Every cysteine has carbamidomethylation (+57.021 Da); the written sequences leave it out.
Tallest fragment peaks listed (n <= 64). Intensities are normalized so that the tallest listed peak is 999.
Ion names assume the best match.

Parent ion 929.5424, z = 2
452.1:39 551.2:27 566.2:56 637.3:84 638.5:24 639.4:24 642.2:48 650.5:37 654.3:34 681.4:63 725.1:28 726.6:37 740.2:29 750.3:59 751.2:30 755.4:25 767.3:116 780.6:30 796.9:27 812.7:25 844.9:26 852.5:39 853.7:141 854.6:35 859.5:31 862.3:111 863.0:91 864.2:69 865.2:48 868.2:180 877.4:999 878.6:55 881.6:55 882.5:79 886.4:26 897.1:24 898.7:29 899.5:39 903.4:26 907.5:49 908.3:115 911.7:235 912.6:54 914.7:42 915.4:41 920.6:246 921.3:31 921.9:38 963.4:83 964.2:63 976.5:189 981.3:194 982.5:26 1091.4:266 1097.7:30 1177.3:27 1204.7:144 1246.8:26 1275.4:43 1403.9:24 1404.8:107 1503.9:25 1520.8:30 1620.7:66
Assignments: 452.1 y4, 681.4 y7 +GTA, 780.6 y8 +V, 877.4 y9 +P, 976.5 y10 +V, 1091.4 y11 +D, 1204.7 y12 +I, 1404.8 y14 +EA, 1503.9 y15 +V, 654.3 b6, 767.3 b7 +I, 882.5 b8 +D, 981.3 b9 +V, 1620.7 b16, 859.5 y9-H2O, 566.2 b5-NH3, 637.3 b6-NH3, 750.3 b7-NH3, 963.4 b9-H2O, 920.6 precursor-H2O^2+, 751.2 b7-NH3 isotope, 878.6 y9 isotope
Best candidate: QLLVEAIDVPVGTATLGR(+6.02)
Confidence: 99%
Elemental formula: C76[13C]6H142N22O26
Calculated mass: 1857.0667 Da
Mass error: +1.9 ppm
Share of listed intensity explained: 58%
Bonds covered: 10 of 17
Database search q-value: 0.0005
Protein: Integrin beta-4 (Itgb4, A2A863)
Protein's organism: Mus musculus
Precursor neutral mass: 1857.070 Da
Residues the ladder does not order: Q1-L3, E5-A6, G12-A14, T15-L16, G17-R18

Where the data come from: The sample is from Mus musculus. Recorded for this sample: strain: TtT/GF; material: cultured cells; silac mix: vehicle (light) and SB431542 TGFβ receptor I inhibitor (heavy); fraction: fraction 4. Peptides were generated by digestion with trypsin. The instrument used was LTQ Orbitrap. Fragment m/z values are accurate only to about 0.5.